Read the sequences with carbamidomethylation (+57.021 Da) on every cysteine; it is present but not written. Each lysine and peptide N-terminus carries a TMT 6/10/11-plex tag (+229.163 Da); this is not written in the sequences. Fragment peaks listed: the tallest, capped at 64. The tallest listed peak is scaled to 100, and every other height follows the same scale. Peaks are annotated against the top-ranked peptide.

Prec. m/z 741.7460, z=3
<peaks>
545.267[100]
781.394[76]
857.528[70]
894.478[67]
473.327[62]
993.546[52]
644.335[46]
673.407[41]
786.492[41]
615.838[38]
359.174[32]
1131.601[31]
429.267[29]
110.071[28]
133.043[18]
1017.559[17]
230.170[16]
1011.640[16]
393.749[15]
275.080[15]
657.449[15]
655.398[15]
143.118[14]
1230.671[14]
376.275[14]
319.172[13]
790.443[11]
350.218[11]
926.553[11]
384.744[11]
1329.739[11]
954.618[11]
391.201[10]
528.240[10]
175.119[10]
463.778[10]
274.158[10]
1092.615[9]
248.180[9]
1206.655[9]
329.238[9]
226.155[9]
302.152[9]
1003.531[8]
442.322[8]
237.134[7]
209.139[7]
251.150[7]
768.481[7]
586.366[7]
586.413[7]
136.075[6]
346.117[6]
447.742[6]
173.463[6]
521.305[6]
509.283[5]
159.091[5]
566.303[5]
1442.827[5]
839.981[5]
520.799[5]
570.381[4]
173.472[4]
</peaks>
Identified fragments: 175.119 = y_1 | 319.172 = y_3 | 545.267 = y_5 | 644.335 = y_6 | 781.394 = y_7 | 391.201 = y_7(2+) | 894.478 = y_8 | 447.742 = y_8(2+) | 993.546 = y_9 | 1092.615 = y_10 | 1206.655 = y_11 | 329.238 = b_1 | 442.322 = b_2 | 673.407 = b_5 | 786.492 = b_6 | 857.528 = b_7 | 1017.559 = b_8 | 1131.601 = b_9 | 1230.671 = b_10 | 1329.739 = b_11 | 1442.827 = b_12 | 790.443 = b_13(2+) | 839.981 = b_14(2+) | 528.240 = y_5-NH3 | 655.398 = b_5-H2O | 768.481 = b_6-H2O | 209.139 = int. HV-CO | 237.134 = int. HV | 251.150 = int. LH | 275.080 = int. CN | 346.117 = int. ACN | 350.218 = int. VLH | 110.071 = imm(H) | 133.043 = imm(C(cam)) | 230.170 = intact tag
Match: VLGSSLACNVVLHVPEGSR 90%
PTMs: only the fixed ones
Molecular formula: C93[13C]4H164N27[15N]O29S
Protein match: Isoleucine--tRNA ligase, mitochondrial (CTHT_0073700, G0SHX4)
Position in protein: 1272-1290
Neutral mass: 2222.216 Da
Residues the ladder does not order: G3-S5, P15-E16, G17-S18

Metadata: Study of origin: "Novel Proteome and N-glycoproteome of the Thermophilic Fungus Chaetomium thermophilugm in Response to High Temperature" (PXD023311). Species sampled: Thermochaetoides thermophila. Sample details: strain: CGMCC 3.17990; material: mycelium; medium: CCM medium; time: 3 days growth; temperature: 30, 50 and 55 °C mixed in one TMT set; fraction: 2. Digestion of the proteins employed trypsin. Spectra from Q Exactive Plus, fragmentation method HCD.